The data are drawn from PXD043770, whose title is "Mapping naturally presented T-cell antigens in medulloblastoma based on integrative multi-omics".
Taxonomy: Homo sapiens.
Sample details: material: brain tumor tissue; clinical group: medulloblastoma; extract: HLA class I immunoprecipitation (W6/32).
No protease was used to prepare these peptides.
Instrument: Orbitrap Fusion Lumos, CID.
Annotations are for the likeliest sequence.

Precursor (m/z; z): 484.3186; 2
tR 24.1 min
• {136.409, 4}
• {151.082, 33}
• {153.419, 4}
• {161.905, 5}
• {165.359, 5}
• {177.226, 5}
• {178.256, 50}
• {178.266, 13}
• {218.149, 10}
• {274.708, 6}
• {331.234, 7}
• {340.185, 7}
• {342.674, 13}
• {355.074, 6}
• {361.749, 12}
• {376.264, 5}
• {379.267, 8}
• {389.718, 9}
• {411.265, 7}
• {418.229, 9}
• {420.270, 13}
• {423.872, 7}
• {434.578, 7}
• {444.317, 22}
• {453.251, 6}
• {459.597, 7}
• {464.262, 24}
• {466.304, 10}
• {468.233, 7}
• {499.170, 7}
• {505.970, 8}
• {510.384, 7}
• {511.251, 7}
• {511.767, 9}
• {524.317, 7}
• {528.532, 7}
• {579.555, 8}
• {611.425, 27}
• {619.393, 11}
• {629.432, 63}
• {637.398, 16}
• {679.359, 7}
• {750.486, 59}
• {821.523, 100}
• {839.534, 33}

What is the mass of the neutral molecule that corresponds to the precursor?
With 1.00728 as the proton mass, (m/z − 1.00728) × 2 = 966.623 Da.

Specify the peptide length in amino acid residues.
It has 9 residues.

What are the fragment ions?
218.149 = y2; 331.234 = y3; 444.317 = y4; 629.432 = y6; 379.267 = y7++; 524.317 = b5; 637.398 = b6; 750.486 = b7; 821.523 = b8; 411.265 = b8++; 619.393 = b6-H2O

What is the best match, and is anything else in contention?
  [Gln->pyro-Glu]-QVKGKILAK (near certain)